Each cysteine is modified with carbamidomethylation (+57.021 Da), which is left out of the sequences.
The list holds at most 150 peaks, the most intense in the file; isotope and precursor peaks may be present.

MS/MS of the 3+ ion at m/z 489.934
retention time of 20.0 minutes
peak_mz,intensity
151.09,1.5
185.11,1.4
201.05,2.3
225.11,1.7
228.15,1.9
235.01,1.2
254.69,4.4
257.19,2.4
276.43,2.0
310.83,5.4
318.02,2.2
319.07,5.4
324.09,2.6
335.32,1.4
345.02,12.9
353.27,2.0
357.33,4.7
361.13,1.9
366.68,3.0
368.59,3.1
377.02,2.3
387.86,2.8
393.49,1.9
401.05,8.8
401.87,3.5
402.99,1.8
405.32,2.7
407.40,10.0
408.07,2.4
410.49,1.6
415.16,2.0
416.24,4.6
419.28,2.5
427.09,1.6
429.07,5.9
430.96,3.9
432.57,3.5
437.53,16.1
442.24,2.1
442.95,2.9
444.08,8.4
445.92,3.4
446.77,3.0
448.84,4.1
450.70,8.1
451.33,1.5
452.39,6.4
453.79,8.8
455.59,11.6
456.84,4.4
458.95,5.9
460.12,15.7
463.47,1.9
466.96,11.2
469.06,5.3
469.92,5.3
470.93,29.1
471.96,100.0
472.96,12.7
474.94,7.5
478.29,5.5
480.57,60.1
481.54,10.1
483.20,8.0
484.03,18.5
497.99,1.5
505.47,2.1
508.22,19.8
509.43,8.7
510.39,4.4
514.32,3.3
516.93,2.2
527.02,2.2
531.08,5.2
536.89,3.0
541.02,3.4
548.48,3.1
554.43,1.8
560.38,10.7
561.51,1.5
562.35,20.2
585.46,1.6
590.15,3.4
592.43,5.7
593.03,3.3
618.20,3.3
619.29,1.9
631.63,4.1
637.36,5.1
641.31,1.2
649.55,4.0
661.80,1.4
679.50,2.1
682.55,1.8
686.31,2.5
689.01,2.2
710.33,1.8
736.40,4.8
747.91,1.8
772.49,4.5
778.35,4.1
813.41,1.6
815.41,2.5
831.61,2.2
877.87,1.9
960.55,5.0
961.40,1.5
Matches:
1. LGFLEATVEYGLR (90%)
PTMs: none; Monoisotopic mass: 1466.7769 Da
Annotated peaks:
mz,ion
318.02,b3
345.02,y3
407.40,b8-H2O++
471.96,b9-H2O++
480.57,b9++
484.03,precursor-H2O+++
508.22,y4
560.38,b5
561.51,b5 13C
562.35,b10++
637.36,y5
736.40,y6
960.55,b9
961.40,b9 13C

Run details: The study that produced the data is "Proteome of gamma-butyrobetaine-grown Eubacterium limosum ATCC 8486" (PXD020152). Species sampled: Eubacterium limosum. Recorded for this sample: strain: ATCC 8486; genome: CP019962.1; material: cells; treatment: gamma-butyrobetaine as growth substrate; dose: 50 mM; medium: defined anaerobic low salt medium. Proteins were digested with trypsin. Note that the instrument was Orbitrap Fusion. Low-resolution MS/MS; allow 0.5 m/z on fragment masses.